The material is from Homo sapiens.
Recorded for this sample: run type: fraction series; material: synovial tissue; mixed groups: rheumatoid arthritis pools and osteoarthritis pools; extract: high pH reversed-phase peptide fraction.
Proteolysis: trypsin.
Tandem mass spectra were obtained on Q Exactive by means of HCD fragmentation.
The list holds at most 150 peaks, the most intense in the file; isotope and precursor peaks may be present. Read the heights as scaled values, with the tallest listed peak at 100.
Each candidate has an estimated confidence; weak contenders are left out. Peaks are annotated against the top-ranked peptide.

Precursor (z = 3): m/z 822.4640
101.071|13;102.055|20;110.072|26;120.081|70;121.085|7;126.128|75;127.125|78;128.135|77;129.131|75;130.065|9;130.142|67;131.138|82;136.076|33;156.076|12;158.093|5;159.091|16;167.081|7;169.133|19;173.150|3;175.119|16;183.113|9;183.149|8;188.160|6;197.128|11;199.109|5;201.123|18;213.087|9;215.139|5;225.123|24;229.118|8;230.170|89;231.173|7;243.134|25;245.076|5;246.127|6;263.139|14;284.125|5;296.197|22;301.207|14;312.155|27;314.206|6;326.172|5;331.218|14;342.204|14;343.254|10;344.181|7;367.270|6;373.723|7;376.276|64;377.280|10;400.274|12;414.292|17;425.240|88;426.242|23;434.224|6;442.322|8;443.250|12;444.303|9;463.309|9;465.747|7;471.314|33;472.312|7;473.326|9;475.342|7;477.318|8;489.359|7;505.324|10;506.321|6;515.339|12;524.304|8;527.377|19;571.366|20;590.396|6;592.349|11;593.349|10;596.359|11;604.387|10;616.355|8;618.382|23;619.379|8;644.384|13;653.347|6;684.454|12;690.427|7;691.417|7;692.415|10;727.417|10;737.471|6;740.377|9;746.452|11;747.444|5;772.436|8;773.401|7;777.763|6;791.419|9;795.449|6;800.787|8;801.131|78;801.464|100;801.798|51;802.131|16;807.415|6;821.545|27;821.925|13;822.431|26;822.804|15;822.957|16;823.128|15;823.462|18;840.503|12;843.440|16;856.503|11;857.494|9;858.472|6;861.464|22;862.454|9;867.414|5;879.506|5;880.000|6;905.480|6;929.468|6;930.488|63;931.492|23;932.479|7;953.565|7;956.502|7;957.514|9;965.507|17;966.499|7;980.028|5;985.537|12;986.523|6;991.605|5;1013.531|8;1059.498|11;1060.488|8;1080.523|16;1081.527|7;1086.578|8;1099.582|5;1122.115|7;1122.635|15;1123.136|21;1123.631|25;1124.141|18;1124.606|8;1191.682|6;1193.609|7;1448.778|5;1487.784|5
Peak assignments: 376.276 (y1 +K(tmt)), 367.270 (y2++ +K(tmt)), 596.359 (y6++), 331.218 (b1 +(tmt)-T), 444.303 (b2 +L), 515.339 (b3 +A), 644.384 (b4 +E), 791.419 (b5 +M(ox)), 772.436 (y9-H2O++), 727.417 (b5-CH4SO), 773.401 (b5-H2O), 840.503 (b6-CH4SO), 801.131 (p-CH4SO+++), 101.071 (Q immonium), 102.055 (E immonium), 230.170 (cleaved tag), 126.128 (tag reporter), 127.125 (tag reporter), 128.135 (tag reporter), 129.131 (tag reporter), 130.142 (tag reporter), 131.138 (tag reporter), 231.173 (cleaved tag 13C), 377.280 (y1 13C), 801.464 (p-CH4SO+++ 13C), 801.798 (p-CH4SO+++ 13C2), 802.131 (p-CH4SO+++ 13C3)
Assignment: (tmt)-TLAEM(ox)LLQEAEEEK(tmt)K(tmt) - 90%
Formula: C99[13C]12H188N21[15N]3O35S | Mass error: -0.1 ppm | Intensity explained: 39% | Bond coverage: 8 of 14 | Source protein: Olfactomedin-like protein 1 (OLFML1, Q6UWY5) | Location: 118-132 | Species: Homo sapiens | Stretches of unproven order: L6-E9, A10-E13